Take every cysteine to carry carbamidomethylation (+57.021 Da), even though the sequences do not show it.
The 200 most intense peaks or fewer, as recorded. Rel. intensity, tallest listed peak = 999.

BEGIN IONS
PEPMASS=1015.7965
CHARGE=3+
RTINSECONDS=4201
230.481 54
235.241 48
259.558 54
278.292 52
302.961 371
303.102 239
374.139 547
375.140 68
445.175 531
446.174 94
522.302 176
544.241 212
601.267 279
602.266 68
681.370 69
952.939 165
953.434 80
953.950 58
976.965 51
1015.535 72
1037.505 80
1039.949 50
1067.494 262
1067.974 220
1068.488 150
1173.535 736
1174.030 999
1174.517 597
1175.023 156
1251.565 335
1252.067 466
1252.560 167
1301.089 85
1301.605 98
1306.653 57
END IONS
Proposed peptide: (+42.01)-MEAAVGVPDGGDQGGAGPREDATPMDAYLR (0.90)
Modifications: acetylation on the N-terminus
Calculated mass: 3044.3604 Da
Explained intensity: 71%
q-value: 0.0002
Species: Homo sapiens
Residues whose order the peaks leave open: M1-E2, P8-D9, G10-D12, Q13-D21, A22-D26, A27-R30
Labelled peaks: b2 (303.102), b3 (374.139), b3+i (375.140), b4 (445.175), y4 (522.302), b5 (544.241), b6 (601.267), b6+i (602.266), y18^2 (952.939), y18^2+i (953.434), y9 (1037.505), y21^2 (1067.494), y23^2 (1173.535), y23^2+i (1174.030), y25^2 (1251.565), y25^2+i (1252.067), y25^2+2i (1252.560), y26^2 (1301.089)

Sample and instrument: This sample is of Homo sapiens origin. Sample conditions: strain: HEK293; material: cells; extract: FLAG immunoprecipitation. Protein cleavage by trypsin. Acquired on Q Exactive HF with HCD.